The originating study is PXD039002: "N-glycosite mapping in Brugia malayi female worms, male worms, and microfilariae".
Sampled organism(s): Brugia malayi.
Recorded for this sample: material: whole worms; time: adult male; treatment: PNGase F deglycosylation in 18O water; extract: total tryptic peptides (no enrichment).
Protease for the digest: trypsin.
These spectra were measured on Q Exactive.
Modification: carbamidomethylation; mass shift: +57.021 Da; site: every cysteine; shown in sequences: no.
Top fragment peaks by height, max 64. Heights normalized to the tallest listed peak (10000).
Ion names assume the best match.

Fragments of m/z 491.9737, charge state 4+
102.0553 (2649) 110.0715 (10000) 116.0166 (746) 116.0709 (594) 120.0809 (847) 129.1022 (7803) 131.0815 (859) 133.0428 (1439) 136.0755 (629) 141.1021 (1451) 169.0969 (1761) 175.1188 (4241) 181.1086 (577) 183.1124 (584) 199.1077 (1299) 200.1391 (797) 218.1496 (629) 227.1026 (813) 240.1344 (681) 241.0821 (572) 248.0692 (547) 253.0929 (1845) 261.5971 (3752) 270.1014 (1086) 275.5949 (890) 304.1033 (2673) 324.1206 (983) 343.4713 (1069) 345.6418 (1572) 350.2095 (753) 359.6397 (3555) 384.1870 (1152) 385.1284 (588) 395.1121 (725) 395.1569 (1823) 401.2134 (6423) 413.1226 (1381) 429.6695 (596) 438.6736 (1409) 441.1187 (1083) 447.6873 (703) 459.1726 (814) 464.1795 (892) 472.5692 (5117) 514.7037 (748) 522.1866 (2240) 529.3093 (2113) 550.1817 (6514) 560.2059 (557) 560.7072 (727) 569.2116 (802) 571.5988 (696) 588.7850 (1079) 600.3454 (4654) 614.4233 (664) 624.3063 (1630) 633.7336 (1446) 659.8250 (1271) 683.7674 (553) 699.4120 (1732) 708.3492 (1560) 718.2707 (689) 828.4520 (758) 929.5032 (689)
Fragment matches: 102.0553 is imm. E | 110.0715 is imm. H | 133.0428 is imm. C(cam) | 141.1021 is internal PA-CO | 169.0969 is internal PA | 175.1188 is y1 | 199.1077 is internal PE-CO | 200.1391 is internal AK | 227.1026 is internal PE | 240.1344 is internal PAA | 248.0692 is internal SC | 253.0929 is b2 | 275.5949 is b4++ | 324.1206 is b5++ | 350.2095 is y6++ | 359.6397 is b6++ | 384.1870 is y3-NH3 | 385.1284 is a3 | 395.1121 is b3-H2O | 395.1569 is b7++ | 401.2134 is y3 | 413.1226 is b3 | 429.6695 is b8-H2O++ | 438.6736 is b8++ | 472.5692 is y13+++ | 522.1866 is a4 | 529.3093 is y4 | 550.1817 is b4 | 560.2059 is b10-H2O++ | 560.7072 is b10-H2O++ isotope | 569.2116 is b10++ | 571.5988 is y15+++ | 588.7850 is y10++ | 600.3454 is y5 | 624.3063 is y11++ | 633.7336 is b11++ | 659.8250 is y12++ | 699.4120 is y6 | 708.3492 is y13++ | 718.2707 is b6 | 828.4520 is y7 | 929.5032 is y8
Best match: HDCHPAASCTEVAKPER [0.99]
Modifications: only the fixed ones
Source protein: EGF-like domain containing protein (Bma-mup-4, A0A4E9F8X6)
Position in protein: 1074-1090
Order taken from the database: H1-D2, P15-E16